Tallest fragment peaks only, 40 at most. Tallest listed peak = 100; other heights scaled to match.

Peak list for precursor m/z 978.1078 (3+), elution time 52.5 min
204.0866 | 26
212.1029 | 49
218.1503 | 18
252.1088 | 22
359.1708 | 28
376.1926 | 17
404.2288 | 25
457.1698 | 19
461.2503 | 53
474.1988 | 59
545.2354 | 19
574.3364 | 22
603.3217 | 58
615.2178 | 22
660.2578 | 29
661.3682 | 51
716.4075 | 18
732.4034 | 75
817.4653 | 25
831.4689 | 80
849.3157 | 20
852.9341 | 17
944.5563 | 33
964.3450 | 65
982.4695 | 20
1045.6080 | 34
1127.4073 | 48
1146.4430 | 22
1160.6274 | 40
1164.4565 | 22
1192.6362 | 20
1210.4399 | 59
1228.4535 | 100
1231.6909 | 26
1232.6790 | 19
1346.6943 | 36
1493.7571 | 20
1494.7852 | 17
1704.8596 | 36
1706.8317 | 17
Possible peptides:
* HNSEM[Dioxidation]SFDFTPNFDADTLVASLGWAK - good
Mods: dioxidation on M5; Chemical formula: C130H186N32O44S; Calculated mass: 2931.3021 Da; Precursor mass error: -0.2 ppm; Intensity explained: 69%; Cleavages seen: 15 of 25; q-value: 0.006; Taxon: Drosophila melanogaster; Observed mass: 2931.302 Da
Ions assigned:
- internal PN, 212.1029
- y2, 218.1503
- b2, 252.1088
- internal PNF, 359.1708
- y3, 404.2288
- y4, 461.2503
- internal PNFD, 474.1988
- internal PNFDA, 545.2354
- y5, 574.3364
- internal PNFDAD, 660.2578
- y6, 661.3682
- y7, 732.4034
- y8, 831.4689
- y16^2+, 852.9341
- y9, 944.5563
- y10, 1045.6080
- b9, 1127.4073
- y11, 1160.6274
- b10-H2O, 1210.4399
- b10, 1228.4535
- y13, 1346.6943
- y14, 1493.7571
- y16, 1704.8596

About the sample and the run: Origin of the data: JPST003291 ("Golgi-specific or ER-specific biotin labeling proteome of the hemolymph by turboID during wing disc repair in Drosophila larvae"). The material is from Drosophila melanogaster. Sample conditions: material: larval hemolymph; genotype: fat body Mgat2-V5-TurboID (Golgi-targeted); treatment: wing disc ablation. Protein digestion was performed with trypsin. Measured on Q Exactive (HCD).